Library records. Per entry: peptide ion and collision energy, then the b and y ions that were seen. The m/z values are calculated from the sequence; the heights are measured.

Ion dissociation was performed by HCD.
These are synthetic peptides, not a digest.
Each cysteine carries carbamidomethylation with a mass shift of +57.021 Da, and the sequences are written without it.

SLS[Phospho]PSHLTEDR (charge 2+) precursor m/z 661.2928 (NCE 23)
175.119 [260] y1
201.123 [150] b2
290.146 [280] y2
368.122 [270] b3
385.693 [90] y6++
477.736 [999] y8++
520.236 [220] y4
561.235 [959] y9++
617.777 [50] y10++
633.320 [260] y5
689.265 [90] b6
770.379 [160] y6
802.349 [70] b7
857.411 [60] y7
954.464 [789] y8
1032.440 [120] b9
1121.462 [50] y9
1147.467 [110] b10

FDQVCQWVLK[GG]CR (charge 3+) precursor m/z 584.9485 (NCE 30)
175.119 [50] y1
263.103 [150] b2
289.147 [10] y3++
335.150 [210] y2
345.689 [110] y4++
391.161 [210] b3
395.224 [40] y5++
488.263 [20] y6++
490.230 [110] b4
552.293 [10] y7++
577.287 [410] y3
632.308 [80] y8++
650.260 [50] b5
681.842 [40] y9++
690.372 [999] y4
745.871 [10] y10++
778.319 [120] b6
789.440 [430] y5
803.385 [20] y11++
964.398 [70] b7
975.519 [210] y6
1063.467 [10] b8
1103.578 [60] y7
1263.609 [60] y8

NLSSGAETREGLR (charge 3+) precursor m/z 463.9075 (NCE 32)
175.119 [100] y1
228.134 [60] b2
345.224 [40] y3
366.212 [100] y6++
430.733 [20] y7++
466.251 [30] y8++
474.267 [20] y4
494.762 [110] y9++
538.278 [220] y10++
581.794 [999] y11++
638.336 [50] y12++

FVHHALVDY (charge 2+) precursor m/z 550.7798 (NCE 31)
182.081 [969] y1
247.144 [70] b2
296.653 [110] b5++
297.108 [999] y2
353.195 [380] b6++
384.203 [210] b3
396.177 [50] y3
402.729 [150] b7++
460.243 [559] b8++
521.262 [200] b4
592.299 [589] b5
705.383 [759] b6
717.357 [20] y6
804.452 [310] b7
854.416 [80] y7
919.478 [260] b8

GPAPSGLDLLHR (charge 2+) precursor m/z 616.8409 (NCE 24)
155.081 [90] b2
175.119 [30] y1
226.119 [110] b3
312.178 [30] y2
323.171 [10] b4
410.203 [10] b5
425.262 [20] y3
504.285 [999] y9++
538.346 [30] y4
539.804 [100] y10++
580.309 [10] b7
588.330 [20] y11++
653.373 [40] y5
695.336 [10] b8
766.457 [10] y6
823.478 [40] y7
910.510 [50] y8
921.504 [10] b10
1007.563 [220] y9
1058.563 [20] b11
1078.600 [70] y10

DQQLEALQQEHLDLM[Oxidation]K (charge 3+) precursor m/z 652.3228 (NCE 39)
147.113 [302] y1
244.093 [999] b2
294.148 [219] y2
372.151 [323] b3
386.705 [21] y6++
407.232 [187] y3
485.235 [42] b4
522.259 [187] y4
579.285 [21] y9++
635.343 [125] y5
635.827 [83] y10++
671.345 [73] y11++
772.402 [166] y6
901.445 [94] y7
1029.503 [94] y8
1157.562 [52] y9
1270.646 [42] y10
1341.683 [21] y11

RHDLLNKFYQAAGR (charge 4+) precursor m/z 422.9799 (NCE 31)
147.587 [60] b2++
175.119 [230] y1
187.611 [20] y4++
205.101 [270] b3++
232.140 [200] y2
261.643 [140] b4++
294.167 [100] b2
303.178 [529] y3
318.185 [50] b5++
374.215 [999] y4
409.194 [470] b3
439.254 [110] b7++
502.273 [310] y5
512.788 [70] b8++
522.278 [430] b4
527.775 [40] y9++
635.362 [300] b5
658.349 [60] b10++
665.337 [130] y6
812.405 [110] y7
877.500 [60] b7

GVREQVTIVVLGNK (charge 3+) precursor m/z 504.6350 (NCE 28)
147.113 [110] y1
261.156 [110] y2
265.668 [20] y5++
285.653 [60] b5++
315.203 [60] y6++
318.177 [380] y3
335.188 [60] b6++
385.711 [310] b7++
431.261 [629] y4
442.253 [220] b8++
491.788 [120] b9++
530.330 [839] y5
541.322 [20] b10++
570.299 [300] b5
629.398 [999] y6
669.368 [340] b6
742.482 [490] y7
770.416 [410] b7
843.530 [300] y8
883.500 [430] b8
982.568 [160] b9
1081.636 [30] b10

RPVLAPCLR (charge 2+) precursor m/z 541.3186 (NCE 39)
175.119 [689] y1
269.179 [20] b5++
288.203 [90] y2
353.230 [20] b3
466.314 [130] b4
537.351 [509] b5
545.286 [300] y4
616.324 [230] y5
729.408 [460] y6
794.434 [210] b7
828.476 [220] y7
907.518 [70] b8
925.529 [999] y8

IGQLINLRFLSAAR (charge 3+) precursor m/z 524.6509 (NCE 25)
171.113 [70] b2
299.171 [140] b3
404.225 [40] y4
410.743 [20] y7++
412.255 [40] b4
467.285 [30] y8++
524.307 [200] y9++
580.849 [350] y10++
637.391 [470] y11++
664.378 [20] y6
701.420 [310] y12++
729.931 [999] y13++

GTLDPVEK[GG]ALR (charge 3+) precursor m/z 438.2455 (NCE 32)
159.076 [180] b2
175.119 [140] y1
288.203 [100] y2
301.193 [20] y4++
359.240 [230] y3
387.187 [30] b4
415.248 [40] y6++
463.775 [999] y7++
484.240 [20] b5
521.288 [80] y8++
583.309 [10] b6
601.378 [280] y4
730.421 [739] y5
829.489 [310] y6
926.542 [240] y7
1041.569 [20] y8

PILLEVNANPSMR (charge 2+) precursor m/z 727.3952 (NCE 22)
175.119 [170] y1
211.144 [669] b2
324.228 [769] b3
437.312 [490] b4
490.244 [709] y4
566.355 [639] b5
604.287 [440] y5
622.327 [220] y11++
665.423 [420] b6
675.324 [370] y6
779.466 [140] b7
789.367 [989] y7
850.503 [250] b8
888.436 [999] y8
964.546 [420] b9
1017.478 [919] y9
1130.562 [659] y10
1243.646 [709] y11

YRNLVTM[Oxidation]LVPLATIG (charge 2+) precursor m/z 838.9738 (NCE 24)
189.123 [80] y2
290.171 [60] y3
361.208 [40] y4
504.271 [90] b8++
553.805 [120] b9++
571.345 [529] y6
602.331 [50] b10++
646.367 [50] b5
658.873 [40] b11++
670.413 [30] y7
694.392 [140] b12++
744.916 [250] b13++
747.415 [10] b6
801.458 [40] b14++
894.450 [10] b7
1007.534 [70] b8
1106.603 [999] b9
1316.740 [60] b11
1387.777 [80] b12
1488.824 [50] b13